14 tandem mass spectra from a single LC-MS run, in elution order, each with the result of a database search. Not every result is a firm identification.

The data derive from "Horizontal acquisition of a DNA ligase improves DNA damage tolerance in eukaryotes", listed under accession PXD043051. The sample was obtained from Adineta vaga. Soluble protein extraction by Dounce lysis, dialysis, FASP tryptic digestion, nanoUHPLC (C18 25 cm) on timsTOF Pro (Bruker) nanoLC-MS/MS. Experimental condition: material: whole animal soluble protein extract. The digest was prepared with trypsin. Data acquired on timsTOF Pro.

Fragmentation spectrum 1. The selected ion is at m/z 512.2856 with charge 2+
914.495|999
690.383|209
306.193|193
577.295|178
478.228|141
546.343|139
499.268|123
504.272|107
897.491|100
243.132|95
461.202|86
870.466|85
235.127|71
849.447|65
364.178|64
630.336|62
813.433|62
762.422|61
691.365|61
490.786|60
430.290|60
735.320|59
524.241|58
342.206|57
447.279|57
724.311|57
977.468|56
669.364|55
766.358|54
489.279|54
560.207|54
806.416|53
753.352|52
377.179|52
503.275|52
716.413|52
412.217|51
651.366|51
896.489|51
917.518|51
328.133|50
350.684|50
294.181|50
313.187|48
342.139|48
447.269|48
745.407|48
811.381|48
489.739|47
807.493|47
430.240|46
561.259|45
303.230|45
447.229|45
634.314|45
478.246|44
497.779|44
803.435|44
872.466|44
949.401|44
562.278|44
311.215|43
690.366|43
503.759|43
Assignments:
a3	306.193
y3	377.179
b4	447.269
y4-NH3	461.202
y4	478.228
p-H2O++	503.275
b5	546.343
y5	577.295
y6	690.383
b7-H2O	716.413
b8	849.447
Hits:
1. HT[-18.0106]IIVTSDR, 85%
Theoretical neutral mass: 1022.5509 Da
Precursor neutral mass: 1022.557 Da
Stretches of unproven order: H1-I3, S7-D8

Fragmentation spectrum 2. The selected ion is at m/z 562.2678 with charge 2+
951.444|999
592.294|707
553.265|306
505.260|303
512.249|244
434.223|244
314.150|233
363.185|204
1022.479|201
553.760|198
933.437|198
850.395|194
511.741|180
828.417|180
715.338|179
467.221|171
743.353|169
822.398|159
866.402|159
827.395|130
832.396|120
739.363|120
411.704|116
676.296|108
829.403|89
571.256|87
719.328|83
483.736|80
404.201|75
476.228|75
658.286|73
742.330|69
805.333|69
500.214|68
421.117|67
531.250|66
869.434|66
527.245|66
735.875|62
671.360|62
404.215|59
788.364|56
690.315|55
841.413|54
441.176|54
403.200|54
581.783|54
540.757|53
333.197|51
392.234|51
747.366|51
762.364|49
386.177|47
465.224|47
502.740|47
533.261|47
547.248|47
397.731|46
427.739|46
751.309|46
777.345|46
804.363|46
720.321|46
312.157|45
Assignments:
y3	363.185
y8++	411.704
y4	434.223
y9-H2O++	467.221
y9++	476.228
y10-H2O++	502.740
y5	505.260
y10++	511.741
p-H2O++	553.265
p-NH3++	553.760
y6	592.294
b7	690.315
y7	739.363
y8	822.398
y9-H2O	933.437
y9	951.444
y10	1022.479
Hits:
1. TAET[-18.0106]FSAASEK, 90%
Theoretical neutral mass: 1122.5193 Da
Precursor neutral mass: 1122.521 Da
Stretches of unproven order: S9-K11

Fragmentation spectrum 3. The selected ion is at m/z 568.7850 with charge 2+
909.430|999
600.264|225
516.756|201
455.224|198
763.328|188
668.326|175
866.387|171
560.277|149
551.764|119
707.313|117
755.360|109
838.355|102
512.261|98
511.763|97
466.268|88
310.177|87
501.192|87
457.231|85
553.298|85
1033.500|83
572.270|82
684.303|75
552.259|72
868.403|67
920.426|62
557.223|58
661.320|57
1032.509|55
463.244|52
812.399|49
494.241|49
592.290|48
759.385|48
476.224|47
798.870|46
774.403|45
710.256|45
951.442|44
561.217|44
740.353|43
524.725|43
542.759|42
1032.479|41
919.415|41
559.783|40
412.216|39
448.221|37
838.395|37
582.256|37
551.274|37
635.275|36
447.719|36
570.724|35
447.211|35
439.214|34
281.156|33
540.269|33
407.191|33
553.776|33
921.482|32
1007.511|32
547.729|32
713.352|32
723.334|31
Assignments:
y2	310.177
internal SGVY	407.191
y9++	455.224
y4	466.268
y10++	511.763
y10++ iso1	512.261
y5	553.298
p-H2O++	559.783
p-NH3++	560.277
y6	668.326
y7	755.360
y8	838.395
y9	909.430
Hits:
1. NLAT[-18.0106]SDSGVYK, 85%
Theoretical neutral mass: 1135.5510 Da
Precursor neutral mass: 1135.555 Da
Stretches of unproven order: G8-V9, Y10-K11

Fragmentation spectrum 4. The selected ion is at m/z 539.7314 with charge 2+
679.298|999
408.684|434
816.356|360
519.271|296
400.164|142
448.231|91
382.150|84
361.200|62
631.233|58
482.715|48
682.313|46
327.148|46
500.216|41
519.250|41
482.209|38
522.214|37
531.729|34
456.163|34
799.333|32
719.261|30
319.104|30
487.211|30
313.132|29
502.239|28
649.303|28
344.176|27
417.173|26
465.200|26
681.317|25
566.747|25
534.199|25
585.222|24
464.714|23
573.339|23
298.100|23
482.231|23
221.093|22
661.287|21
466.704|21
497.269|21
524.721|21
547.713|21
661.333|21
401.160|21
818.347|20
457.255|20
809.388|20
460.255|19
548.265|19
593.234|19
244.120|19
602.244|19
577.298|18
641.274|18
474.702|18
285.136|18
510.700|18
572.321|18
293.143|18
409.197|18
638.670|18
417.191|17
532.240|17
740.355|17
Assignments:
internal FH	285.136
internal HC[+57.0215]	298.100
y2-NH3	344.176
y2	361.200
b3-H2O	382.150
b3	400.164
y6++	408.684
y3	448.231
y7++	482.209
y4-NH3	502.239
y4	519.271
b5	631.233
y5-H2O	661.287
y5	679.298
y6-NH3	799.333
y6	816.356
Hits:
1. DFHC[+57.0215]ASWR, 99%
Theoretical neutral mass: 1077.4450 Da
Precursor neutral mass: 1077.448 Da
Stretches of unproven order: W7-R8

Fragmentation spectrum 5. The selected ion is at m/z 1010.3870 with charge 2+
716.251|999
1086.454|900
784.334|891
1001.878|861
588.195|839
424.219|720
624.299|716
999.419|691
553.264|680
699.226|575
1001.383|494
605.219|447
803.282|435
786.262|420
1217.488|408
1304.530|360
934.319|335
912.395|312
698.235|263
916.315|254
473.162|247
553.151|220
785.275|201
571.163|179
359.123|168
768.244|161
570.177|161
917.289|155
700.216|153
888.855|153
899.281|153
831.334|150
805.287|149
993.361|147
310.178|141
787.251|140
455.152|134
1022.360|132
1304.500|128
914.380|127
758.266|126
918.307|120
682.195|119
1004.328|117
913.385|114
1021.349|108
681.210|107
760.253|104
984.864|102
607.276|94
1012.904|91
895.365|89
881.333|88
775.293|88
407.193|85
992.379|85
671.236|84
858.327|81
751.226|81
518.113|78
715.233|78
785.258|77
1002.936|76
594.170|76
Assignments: nothing assigned
Hits: no reliable match
Precursor neutral mass: 2018.759 Da

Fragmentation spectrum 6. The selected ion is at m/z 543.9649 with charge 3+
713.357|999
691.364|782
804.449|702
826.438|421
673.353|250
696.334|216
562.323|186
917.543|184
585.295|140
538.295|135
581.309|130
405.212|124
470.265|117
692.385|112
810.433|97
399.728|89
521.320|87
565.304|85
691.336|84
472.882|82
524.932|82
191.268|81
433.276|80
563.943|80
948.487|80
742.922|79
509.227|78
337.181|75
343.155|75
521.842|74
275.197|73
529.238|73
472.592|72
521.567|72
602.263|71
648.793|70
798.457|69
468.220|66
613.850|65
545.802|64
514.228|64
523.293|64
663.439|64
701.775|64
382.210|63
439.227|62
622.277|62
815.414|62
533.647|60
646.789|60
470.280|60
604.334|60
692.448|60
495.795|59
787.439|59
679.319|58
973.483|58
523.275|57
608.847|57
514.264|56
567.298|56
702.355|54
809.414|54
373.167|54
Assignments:
y6-H2O++	337.181
b7-NH3++	405.212
y4	433.276
b4	470.265
y9++	523.293
p-NH3+++	538.295
y5	562.323
b5-H2O	567.298
b5	585.295
y6-H2O	673.353
y6	691.364
b6-NH3	696.334
b6	713.357
y7	804.449
b7-NH3	809.414
b7	826.438
y8	917.543
Hits:
1. GK[+57.0215]NIDQIIEEGTKK, 60%
2. [+57.0215]-GKNIDQIIEEGTKK, 10%
Precursor neutral mass: 1628.873 Da

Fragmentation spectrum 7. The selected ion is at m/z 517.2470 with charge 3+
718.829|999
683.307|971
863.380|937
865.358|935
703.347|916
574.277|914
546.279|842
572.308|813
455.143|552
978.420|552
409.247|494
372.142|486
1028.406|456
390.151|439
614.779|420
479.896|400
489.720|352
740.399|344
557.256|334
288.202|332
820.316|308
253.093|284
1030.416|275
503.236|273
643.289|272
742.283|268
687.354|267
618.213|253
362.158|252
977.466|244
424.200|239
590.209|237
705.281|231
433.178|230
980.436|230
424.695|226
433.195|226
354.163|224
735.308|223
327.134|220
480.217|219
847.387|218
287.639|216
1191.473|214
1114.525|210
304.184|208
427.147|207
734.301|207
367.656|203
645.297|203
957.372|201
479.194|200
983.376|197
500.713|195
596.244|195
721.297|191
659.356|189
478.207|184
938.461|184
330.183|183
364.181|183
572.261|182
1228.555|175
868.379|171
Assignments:
internal HD	253.093
b5++	287.639
internal YY	327.134
internal HDH	390.151
y3	409.247
b7++	424.200
internal C[+57.0215]MY	455.143
y7-NH3++	480.217
b8++	489.720
internal HDHI	503.236
a5	546.279
y8++	557.256
y4	572.308
b5	574.277
y9++	614.779
y10++	683.307
b6	687.354
y5	703.347
y11++	718.829
b7	847.387
y6	863.380
b8	978.420
y9	1228.555
Hits:
1. IAHDHIC[+57.0215]MYYVK, 99%
Theoretical neutral mass: 1548.7217 Da
Precursor neutral mass: 1548.719 Da
Stretches of unproven order: Y10-K12

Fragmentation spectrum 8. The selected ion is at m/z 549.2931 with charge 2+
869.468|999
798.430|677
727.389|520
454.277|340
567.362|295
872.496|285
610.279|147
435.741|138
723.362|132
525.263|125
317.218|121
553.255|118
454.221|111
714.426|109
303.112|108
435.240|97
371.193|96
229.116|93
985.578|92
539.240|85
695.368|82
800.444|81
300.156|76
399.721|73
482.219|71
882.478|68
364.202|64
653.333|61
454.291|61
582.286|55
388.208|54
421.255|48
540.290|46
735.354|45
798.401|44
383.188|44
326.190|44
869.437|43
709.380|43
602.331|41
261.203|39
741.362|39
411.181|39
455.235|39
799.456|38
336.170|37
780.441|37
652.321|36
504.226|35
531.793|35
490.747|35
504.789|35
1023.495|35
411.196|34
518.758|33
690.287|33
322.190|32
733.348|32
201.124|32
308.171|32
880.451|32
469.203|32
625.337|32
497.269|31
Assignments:
a2	201.124
b2	229.116
b3	300.156
internal AAC[+57.0215]	303.112
internal IHG	308.171
y3	317.218
y6++	364.202
b4	371.193
y7++	399.721
internal C[+57.0215]IH	411.181
internal IHGL	421.255
y8++	435.240
y4	454.277
internal AC[+57.0215]IH	482.219
p-H2O++	540.290
y5	567.362
y6	727.389
y7	798.430
y8	869.468
Hits:
1. DLAAC[+57.0215]IHGLK, 75%
Precursor neutral mass: 1096.572 Da

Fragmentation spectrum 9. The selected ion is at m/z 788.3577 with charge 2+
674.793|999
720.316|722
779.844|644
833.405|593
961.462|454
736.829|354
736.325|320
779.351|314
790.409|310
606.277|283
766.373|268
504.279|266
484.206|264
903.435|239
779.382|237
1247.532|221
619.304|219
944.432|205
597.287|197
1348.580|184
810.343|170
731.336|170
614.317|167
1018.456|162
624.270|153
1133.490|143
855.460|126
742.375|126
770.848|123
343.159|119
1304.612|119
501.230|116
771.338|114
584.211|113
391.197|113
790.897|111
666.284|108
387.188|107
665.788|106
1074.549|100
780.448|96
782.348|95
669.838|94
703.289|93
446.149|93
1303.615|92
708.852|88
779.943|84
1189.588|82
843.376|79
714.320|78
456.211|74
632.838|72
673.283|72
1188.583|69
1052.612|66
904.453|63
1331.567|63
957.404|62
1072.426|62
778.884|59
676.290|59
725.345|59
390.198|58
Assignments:
y4	504.279
y5	619.304
y10++	624.270
y11-H2O++	665.788
y11-NH3++	666.284
b6	673.283
y11++	674.793
y12++	731.336
y6	766.373
p-H2O++	779.351
p-NH3++	779.844
a7	782.348
b7	810.343
y7	903.435
b8	957.404
y8	1018.456
b9	1072.426
y9	1133.490
y10	1247.532
y11-NH3	1331.567
y11	1348.580
Hits:
1. NITNDDHFDLT[+27.9949]DK, 85%
Theoretical neutral mass: 1574.6849 Da
Precursor neutral mass: 1574.701 Da
Stretches of unproven order: L10-K13

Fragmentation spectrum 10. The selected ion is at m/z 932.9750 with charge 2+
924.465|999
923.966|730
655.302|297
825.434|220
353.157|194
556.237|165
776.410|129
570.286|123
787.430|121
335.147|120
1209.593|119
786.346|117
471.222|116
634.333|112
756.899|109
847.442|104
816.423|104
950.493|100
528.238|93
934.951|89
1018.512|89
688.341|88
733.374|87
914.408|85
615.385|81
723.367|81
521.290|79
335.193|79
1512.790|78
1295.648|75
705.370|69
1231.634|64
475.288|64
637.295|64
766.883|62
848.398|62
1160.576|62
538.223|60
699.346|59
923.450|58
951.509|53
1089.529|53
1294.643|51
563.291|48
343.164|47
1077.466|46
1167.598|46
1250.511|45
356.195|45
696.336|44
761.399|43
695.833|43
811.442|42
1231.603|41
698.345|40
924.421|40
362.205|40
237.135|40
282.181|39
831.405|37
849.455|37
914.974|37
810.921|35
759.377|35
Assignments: nothing assigned
Hits: no reliable match
Precursor neutral mass: 1863.935 Da

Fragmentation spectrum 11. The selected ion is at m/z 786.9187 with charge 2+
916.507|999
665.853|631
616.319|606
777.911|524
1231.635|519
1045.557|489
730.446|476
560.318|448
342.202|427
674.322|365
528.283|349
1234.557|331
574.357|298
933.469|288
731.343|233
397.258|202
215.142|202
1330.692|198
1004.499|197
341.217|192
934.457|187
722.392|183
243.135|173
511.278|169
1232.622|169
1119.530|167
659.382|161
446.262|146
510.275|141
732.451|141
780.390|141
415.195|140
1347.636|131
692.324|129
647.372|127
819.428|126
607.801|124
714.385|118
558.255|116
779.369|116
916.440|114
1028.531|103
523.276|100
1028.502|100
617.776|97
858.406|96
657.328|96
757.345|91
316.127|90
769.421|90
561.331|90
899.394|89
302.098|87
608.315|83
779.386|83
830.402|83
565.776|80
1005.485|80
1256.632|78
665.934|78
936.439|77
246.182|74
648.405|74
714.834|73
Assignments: nothing assigned
Hits: unknown
Precursor neutral mass: 1571.823 Da

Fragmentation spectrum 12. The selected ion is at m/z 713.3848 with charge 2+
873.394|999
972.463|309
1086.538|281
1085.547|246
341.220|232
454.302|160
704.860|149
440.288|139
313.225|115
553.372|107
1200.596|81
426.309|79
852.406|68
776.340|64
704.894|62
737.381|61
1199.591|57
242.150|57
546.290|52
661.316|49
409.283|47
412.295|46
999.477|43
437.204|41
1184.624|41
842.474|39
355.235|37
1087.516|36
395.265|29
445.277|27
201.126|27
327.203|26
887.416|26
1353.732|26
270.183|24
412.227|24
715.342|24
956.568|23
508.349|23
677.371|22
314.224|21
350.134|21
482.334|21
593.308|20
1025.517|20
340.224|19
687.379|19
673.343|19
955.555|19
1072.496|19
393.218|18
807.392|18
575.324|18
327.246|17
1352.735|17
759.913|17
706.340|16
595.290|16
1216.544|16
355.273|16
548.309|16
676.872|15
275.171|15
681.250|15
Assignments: nothing assigned
Hits: no reliable match
Precursor neutral mass: 1424.755 Da

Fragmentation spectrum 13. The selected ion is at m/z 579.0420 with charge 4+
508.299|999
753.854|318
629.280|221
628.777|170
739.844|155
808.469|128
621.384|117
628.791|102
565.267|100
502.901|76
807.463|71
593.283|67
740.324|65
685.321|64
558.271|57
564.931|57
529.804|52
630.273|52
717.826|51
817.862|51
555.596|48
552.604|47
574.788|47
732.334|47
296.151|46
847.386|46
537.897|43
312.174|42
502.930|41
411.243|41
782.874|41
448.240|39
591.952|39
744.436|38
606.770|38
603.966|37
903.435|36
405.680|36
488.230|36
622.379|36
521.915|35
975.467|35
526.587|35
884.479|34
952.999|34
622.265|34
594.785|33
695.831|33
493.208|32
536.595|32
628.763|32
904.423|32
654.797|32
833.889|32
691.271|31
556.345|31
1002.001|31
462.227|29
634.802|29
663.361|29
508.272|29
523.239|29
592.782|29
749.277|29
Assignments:
y2	312.174
y3	411.243
y4	508.299
p-NH3++++	574.788
y5	621.384
b12++	753.854
y6	807.463
b14++	903.435
Hits:
1. TLYNIQQELDLHWIPVHR, carrying a calcium ion in place of two protons (+37.947 Da) at an undetermined site, 40%
Precursor neutral mass: 2312.139 Da

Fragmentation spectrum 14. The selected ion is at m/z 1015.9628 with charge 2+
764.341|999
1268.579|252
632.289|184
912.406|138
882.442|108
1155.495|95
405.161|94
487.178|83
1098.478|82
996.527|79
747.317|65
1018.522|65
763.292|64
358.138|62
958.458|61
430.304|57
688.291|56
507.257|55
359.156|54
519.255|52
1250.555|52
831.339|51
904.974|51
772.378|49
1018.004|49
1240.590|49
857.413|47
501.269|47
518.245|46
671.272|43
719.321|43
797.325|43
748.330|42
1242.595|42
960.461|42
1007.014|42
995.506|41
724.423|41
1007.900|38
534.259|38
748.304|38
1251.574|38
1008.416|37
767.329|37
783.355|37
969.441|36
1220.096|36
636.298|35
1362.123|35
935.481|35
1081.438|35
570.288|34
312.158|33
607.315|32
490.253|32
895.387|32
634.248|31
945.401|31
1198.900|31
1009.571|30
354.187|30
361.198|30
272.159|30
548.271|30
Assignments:
b3	358.138
y4	430.304
b4	487.178
b5	634.248
b6	763.292
Hits:
1. NNEEFEC[+57.0215]IIC[+57.0215]C[+57.0215]ELIGK at M+3, 40%
Precursor neutral mass: 2029.911 Da (M+3 peak)